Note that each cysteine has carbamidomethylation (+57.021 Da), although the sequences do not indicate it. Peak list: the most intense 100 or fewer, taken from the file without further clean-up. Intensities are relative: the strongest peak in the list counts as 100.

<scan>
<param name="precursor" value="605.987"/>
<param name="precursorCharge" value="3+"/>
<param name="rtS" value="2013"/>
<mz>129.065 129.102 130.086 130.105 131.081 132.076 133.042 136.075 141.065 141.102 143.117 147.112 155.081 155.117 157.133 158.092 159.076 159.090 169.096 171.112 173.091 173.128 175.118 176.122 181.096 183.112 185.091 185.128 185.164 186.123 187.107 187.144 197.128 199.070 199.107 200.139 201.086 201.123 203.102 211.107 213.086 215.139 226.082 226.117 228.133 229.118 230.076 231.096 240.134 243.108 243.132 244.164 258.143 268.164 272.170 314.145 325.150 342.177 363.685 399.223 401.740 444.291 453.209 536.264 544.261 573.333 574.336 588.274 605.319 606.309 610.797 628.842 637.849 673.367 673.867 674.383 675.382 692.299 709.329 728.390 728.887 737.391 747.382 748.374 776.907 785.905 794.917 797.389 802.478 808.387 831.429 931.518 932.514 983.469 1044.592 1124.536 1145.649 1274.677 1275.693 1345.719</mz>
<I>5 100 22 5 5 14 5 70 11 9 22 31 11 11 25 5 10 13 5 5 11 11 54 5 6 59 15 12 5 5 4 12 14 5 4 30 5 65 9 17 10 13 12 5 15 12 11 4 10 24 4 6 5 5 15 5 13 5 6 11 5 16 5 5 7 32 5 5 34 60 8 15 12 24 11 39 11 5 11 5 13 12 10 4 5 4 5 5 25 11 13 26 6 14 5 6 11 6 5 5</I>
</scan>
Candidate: EVNQAETLEKTEAVVR [99%]
Formula: C76H130N22O29
Matched intensity: 34%
Backbone bonds with an ion: 12 of 15
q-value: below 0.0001
Order taken from the database: E1-V2, A13-V15
Annotation:
  158.092 y1-NH3
  175.118 y1
  176.122 y1 isotope
  201.123 a2
  211.107 b2-H2O
  229.118 b2
  314.145 internal NQA
  325.150 b3-H2O
  342.177 internal VNQ
  399.223 internal EAVV
  401.740 y7 2+
  444.291 y4
  453.209 b4-H2O
  573.333 y5
  574.336 y5 isotope
  628.842 y11-H2O 2+
  637.849 y11 2+
  673.367 y12 2+
  673.867 y12 2+ isotope
  674.383 y6
  675.382 y6 isotope
  728.390 y13-H2O 2+
  728.887 y13-NH3 2+
  737.391 y13 2+
  785.905 y14-NH3 2+
  802.478 y7
  931.518 y8
  932.514 y8 isotope
  1044.592 y9
  1145.649 y10
  1274.677 y11
  1345.719 y12

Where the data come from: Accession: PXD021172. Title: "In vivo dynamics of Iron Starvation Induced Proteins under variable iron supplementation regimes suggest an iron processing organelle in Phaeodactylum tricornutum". Sampled organism(s): Phaeodactylum tricornutum. Conditions of this sample: material: cells. Enzyme: trypsin. What were the spectra measured on? Q Exactive Plus.